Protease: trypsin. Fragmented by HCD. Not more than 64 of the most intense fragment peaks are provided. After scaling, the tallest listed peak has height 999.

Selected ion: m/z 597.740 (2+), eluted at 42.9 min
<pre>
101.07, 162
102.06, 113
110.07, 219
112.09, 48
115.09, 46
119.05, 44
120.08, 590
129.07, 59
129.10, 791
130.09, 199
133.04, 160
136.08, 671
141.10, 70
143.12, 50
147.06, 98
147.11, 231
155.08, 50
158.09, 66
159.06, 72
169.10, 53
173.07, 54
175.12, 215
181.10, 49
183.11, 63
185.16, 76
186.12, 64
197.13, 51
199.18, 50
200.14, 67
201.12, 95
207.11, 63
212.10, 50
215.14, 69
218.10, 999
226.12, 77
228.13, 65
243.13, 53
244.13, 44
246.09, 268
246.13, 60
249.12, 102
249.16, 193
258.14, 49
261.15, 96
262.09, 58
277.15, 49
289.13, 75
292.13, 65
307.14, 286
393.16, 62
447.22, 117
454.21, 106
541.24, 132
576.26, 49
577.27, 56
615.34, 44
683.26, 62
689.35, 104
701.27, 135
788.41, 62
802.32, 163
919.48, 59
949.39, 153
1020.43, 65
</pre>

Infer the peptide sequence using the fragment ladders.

The precursor ion (m/z 597.740, charge 2+) has a neutral mass of 1193.465 Da.

y-ion series, C-terminus onward, starting at 19.018 (water plus a proton):
y1 147.11: +128.09 = K
y2 307.14: +160.03 = C(+57.02)
y3 454.21: +147.07 = F
y4 541.24: +87.03 = S
y5 701.27: +160.03 = C(+57.02)
y6 802.32: +101.05 = T
y7 949.39: +147.07 = F
y8 1020.43: +71.04 = A
MH+ - last y ion: 174.04 = unidentified residues

b-ion ladder, read starting at the N-terminus, from a single proton (1.007):
b2 246.09: +245.08 = a gap that could be M + N
b3 393.16: +147.07 = F

These steps get as far as <174.04>AFTC(+57.02)SFC(+57.02)K, leaving the gaps open.

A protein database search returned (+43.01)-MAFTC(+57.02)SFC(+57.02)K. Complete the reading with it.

174.04 Da is (+43.01)-M, whose residues add up to 174.046.
The peptide's calculated mass is 1193.467 Da.

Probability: 0.99
Peak identities: 147.11 is y1; 307.14 is y2; 454.21 is y3; 541.24 is y4; 701.27 is y5; 802.32 is y6; 949.39 is y7; 1020.43 is y8; 246.09 is b2; 393.16 is b3; 129.10 is y1-H2O; 130.09 is y1-NH3; 289.13 is y2-H2O; 683.26 is y5-H2O; 147.06 is a1; 218.10 is a2; 249.12 is int. FT; 262.09 is int. TC(+57.02); 120.08 is Imm-F; 133.04 is Imm-C(cam)